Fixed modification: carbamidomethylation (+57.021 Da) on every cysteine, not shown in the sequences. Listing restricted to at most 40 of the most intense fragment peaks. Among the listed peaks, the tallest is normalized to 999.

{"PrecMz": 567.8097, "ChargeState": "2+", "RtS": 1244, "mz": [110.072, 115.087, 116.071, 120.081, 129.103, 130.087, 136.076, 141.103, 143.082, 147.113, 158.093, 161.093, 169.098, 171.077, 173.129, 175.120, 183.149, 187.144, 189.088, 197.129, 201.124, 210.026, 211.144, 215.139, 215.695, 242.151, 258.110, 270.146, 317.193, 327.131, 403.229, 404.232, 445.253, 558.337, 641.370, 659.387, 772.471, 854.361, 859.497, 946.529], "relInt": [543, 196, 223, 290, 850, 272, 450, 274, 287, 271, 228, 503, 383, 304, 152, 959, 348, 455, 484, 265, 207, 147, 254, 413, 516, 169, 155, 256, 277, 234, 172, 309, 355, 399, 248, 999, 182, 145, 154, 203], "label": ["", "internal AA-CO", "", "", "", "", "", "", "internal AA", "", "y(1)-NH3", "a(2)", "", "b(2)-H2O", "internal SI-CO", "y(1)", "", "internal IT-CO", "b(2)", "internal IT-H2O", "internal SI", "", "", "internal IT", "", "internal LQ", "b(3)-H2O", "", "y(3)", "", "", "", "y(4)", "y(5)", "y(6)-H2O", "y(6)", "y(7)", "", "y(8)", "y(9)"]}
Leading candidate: TSSSITLQAAR
Posterior probability: 99%
Mods: none
Chemical formula: C46H83N15O18
Explained intensity: 56%
Cleavages seen: 8 of 10
From protein: Myosin light chain kinase, smooth muscle (MYLK, Q15746)
Protein's organism: Homo sapiens

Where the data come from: Origin (species): Homo sapiens. The sample: material: nucleus pulposus cells; extract: co-immunoprecipitate, SDS-PAGE in-gel digest. Protein digestion was performed with trypsin. The instrument in this experiment was Q Exactive; ions were fragmented by HCD.